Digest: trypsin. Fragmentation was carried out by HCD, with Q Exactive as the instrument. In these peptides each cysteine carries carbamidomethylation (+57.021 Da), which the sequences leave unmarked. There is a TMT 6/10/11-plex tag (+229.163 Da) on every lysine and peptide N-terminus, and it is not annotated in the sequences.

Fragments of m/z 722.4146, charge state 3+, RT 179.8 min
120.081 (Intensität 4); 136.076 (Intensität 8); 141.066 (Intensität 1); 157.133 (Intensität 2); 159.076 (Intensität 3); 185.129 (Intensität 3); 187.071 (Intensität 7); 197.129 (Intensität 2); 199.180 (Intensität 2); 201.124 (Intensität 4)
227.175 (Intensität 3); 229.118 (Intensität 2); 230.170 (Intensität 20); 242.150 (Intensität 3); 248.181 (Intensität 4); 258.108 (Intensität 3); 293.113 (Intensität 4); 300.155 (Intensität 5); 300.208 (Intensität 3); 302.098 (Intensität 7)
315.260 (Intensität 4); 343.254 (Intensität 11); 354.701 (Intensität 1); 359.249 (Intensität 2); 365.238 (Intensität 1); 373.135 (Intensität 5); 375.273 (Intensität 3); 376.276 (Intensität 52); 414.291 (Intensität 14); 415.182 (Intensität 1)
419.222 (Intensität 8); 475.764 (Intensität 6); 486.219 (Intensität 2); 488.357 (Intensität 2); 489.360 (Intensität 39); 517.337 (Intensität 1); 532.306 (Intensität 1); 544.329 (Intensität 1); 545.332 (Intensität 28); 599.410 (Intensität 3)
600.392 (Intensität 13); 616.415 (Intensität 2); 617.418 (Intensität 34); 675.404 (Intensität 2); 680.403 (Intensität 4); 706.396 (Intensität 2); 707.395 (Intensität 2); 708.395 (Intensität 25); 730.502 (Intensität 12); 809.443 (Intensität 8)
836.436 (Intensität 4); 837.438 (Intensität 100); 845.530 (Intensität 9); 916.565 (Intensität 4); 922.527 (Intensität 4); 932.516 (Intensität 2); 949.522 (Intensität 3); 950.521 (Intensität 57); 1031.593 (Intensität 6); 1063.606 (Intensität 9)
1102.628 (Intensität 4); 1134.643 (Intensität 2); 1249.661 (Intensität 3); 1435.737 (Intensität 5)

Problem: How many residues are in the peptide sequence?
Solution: 15 residues.

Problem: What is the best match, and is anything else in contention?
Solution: IAMYELLADADIQLK (near certain, 99%)

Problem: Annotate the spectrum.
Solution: 136.08 is immonium Y | 157.13 is internal LA-CO | 159.08 is internal AD-CO | 185.13 is internal LA | 187.07 is internal AD | 199.18 is internal LL-CO | 201.12 is internal DI-CO | 227.18 is internal LL | 229.12 is internal DI | 230.17 is tag ion | 242.15 is internal IQ | 258.11 is internal ADA | 293.11 is internal YE | 300.16 is internal LAD | 302.10 is internal DAD | 315.26 is a1 | 343.25 is b1 | 359.25 is y1-NH3 | 373.14 is internal ADAD | 376.28 is y1 | 414.29 is b2 | 415.18 is internal DADI | 489.36 is y2 | 517.34 is a3 | 545.33 is b3 | 599.41 is y3-H2O | 600.39 is y3-NH3 | 617.42 is y3 | 680.40 is a4 | 708.40 is b4 | 730.50 is y4 | 809.44 is a5 | 837.44 is b5 | 845.53 is y5 | 916.57 is y6 | 922.53 is a6 | 932.52 is b6-H2O | 950.52 is b6 | 1031.59 is y7 | 1063.61 is b7 | 1102.63 is y8 | 1134.64 is b8 | 1249.66 is b9 | 1435.74 is b11

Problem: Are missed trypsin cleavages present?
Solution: No, none.

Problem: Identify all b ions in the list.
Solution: b1, b2, b3, b4, b5, b6, b7, b8, b9 and b11.

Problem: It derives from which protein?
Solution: Laminin subunit alpha-3 (LAMA3, Q16787), residues 1009 to 1023.

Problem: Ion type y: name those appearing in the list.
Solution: y1, y2, y3, y4, y5, y6, y7 and y8.